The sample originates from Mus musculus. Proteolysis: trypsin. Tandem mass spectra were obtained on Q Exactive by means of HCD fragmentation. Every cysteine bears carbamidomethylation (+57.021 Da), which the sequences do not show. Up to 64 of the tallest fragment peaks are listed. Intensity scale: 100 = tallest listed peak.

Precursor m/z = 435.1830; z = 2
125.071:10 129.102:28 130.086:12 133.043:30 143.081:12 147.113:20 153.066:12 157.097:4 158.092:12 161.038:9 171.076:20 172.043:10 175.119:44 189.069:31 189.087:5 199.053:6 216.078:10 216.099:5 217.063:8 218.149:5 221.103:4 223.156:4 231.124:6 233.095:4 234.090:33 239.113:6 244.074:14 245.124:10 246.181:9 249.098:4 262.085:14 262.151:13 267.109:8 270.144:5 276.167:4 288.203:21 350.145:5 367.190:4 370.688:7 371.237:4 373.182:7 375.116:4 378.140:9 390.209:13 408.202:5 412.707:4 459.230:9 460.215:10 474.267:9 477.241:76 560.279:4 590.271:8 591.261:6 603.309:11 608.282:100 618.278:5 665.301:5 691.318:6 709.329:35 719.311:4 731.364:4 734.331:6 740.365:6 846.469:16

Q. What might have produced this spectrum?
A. CTMSQSR [99%]

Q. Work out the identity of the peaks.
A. a1 (133.04), y1-NH3 (158.09), y1 (175.12), SQ internal (216.10), TM internal (233.10), a2 (234.09), b2-H2O (244.07), y2-NH3 (245.12), b2 (262.09), y2 (262.15), y3-NH3 (373.18), b3-H2O (375.12), y3 (390.21), y4-H2O (459.23), y4-NH3 (460.22), y4 (477.24), y5-H2O (590.27), y5-NH3 (591.26), y5 (608.28), y6-H2O (691.32), y6 (709.33)

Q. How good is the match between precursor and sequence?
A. The mass error is -1.9 ppm, as the calculated m/z is 435.1838.

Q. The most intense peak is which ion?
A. The peak at m/z 608.282 is assigned to y5, which represents the last 5 residues (MSQSR), charge 1+.

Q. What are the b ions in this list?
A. b2.